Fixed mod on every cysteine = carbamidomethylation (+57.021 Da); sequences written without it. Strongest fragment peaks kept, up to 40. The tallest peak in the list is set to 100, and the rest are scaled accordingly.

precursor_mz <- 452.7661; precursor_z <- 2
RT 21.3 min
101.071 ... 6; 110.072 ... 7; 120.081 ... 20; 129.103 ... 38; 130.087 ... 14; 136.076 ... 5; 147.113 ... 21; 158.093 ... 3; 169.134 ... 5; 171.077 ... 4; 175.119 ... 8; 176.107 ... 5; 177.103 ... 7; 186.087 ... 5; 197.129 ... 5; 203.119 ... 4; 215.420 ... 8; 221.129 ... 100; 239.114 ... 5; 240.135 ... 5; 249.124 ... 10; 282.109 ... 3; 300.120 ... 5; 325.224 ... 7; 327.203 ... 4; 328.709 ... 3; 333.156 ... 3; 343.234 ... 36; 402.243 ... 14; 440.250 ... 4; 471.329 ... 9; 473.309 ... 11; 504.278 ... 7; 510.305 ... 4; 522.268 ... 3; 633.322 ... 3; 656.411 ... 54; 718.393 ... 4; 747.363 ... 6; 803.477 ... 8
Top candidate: TFGQKPVK (firm, 99%)
Mods: none
Calculated mass: 903.5178 Da
Intensity explained: 76%
Bonds covered: 5 of 7
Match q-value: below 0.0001
Source protein: SWI/SNF-related matrix-associated actin-dependent regulator of chromatin subfamily B member 1 (SMARCB1, Q12824)
Residues: 9-16
Stretches of unproven order: G3-Q4, P6-V7
Peaks accounted for:
221.13: a2
656.41: y6
129.10: y1-H2O
343.23: y3
147.11: y1
120.08: imm(F)
130.09: y1-NH3
402.24: y7 2+
249.12: b2
471.33: y4
803.48: y7
325.22: y3-H2O
101.07: imm(Q)
186.09: int. GQ
197.13: int. PV
169.13: int. PV-CO
158.09: int. GQ-CO
333.16: int. FGQ
328.71: y6 2+

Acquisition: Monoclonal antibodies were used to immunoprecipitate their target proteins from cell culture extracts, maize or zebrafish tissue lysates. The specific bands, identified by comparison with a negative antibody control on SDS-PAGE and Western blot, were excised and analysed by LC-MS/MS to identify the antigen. Sample conditions: material: SDS-PAGE gel band of immunoprecipitate; treatment: immunoprecipitation with monoclonal antibody; extract: antibody pull-down, in-gel digest. For digestion, trypsin was used. The spectra were recorded with HCD fragmentation.